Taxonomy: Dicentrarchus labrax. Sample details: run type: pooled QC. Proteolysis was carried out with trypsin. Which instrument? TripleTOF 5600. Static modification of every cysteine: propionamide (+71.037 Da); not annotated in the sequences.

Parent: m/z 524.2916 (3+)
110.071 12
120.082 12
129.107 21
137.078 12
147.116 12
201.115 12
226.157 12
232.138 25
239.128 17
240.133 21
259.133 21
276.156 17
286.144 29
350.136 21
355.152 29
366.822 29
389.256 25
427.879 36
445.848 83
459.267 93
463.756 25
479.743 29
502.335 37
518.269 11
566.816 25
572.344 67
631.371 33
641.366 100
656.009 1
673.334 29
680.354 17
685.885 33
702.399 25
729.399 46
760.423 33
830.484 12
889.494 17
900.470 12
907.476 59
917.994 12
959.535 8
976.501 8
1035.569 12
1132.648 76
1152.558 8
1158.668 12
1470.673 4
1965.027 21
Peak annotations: y3 +LTR at 389.26, y4 +I at 502.34, y5 +E at 631.37, y6 +E at 760.42, y7 +F at 907.48, y8 +K at 1035.57, y9 +P at 1132.65, y9(2+) at 566.82, y11(2+) +TH at 685.89, y12(2+) +S at 729.40, y7-18 at 889.49, b5-18 at 518.27, imm(H) at 110.07, imm(F) at 120.08
Plausible peptides:
1) LSTHPKFEEILTR	0.99
Modified residues: none | Chemical formula: C71H115N19O21 | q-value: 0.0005 | Organism: Dicentrarchus labrax | Observed mass: 1569.853 Da